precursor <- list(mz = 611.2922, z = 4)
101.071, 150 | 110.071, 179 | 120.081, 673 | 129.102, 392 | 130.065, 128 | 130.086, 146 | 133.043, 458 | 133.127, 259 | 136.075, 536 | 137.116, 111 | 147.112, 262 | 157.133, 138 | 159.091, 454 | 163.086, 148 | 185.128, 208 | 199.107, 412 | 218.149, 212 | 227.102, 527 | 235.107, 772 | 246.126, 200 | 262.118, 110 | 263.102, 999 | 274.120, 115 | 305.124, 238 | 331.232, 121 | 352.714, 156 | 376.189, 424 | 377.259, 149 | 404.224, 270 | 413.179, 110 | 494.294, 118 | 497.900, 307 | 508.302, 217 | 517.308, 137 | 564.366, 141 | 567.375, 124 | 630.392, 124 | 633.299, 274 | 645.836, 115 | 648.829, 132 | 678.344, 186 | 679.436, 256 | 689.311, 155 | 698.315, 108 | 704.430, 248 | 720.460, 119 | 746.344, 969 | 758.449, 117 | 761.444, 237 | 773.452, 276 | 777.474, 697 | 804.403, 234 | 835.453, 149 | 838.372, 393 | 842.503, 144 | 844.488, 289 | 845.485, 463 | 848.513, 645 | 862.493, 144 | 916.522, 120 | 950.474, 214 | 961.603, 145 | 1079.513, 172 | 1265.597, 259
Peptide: YKDVTAC[Carbamidomethyl]LPEWEDGHFYLAK
Match confidence: high, 99%
Chemical formula: C113H160N26O33S
Monoisotopic mass: 2441.1362 Da
Precursor mass error: +1.4 ppm
Share of listed intensity explained: 39%
Bond coverage: 11 of 19
Fragment ions:
y12++: 746.344
imm(F): 120.081
imm(Y): 136.075
imm(C(cam)): 133.043
imm(W): 159.091
b7+: 838.372
y1-H2O+: 129.102
y12+++: 497.900
y10++: 633.299
y1+: 147.112
y10+: 1265.597
y8+: 950.474
y2+: 218.149
b6+: 678.344
imm(H): 110.071
y9+: 1079.513
y11-NH3++: 689.311
y7+: 835.453
y1-NH3+: 130.086
y3+: 331.232
y4+: 494.294
internal PEW: 413.179

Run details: Derived from Homo sapiens. The sample: extract: whole proteome; method: triplex SILAC (light/medium/heavy), basic reversed-phase fractionation, Q Exactive; silac mix: light lenalidomide 1 uM, medium lenalidomide 10 uM, heavy DMSO; fraction: 11. Enzyme: trypsin. How were the ions fragmented? By HCD.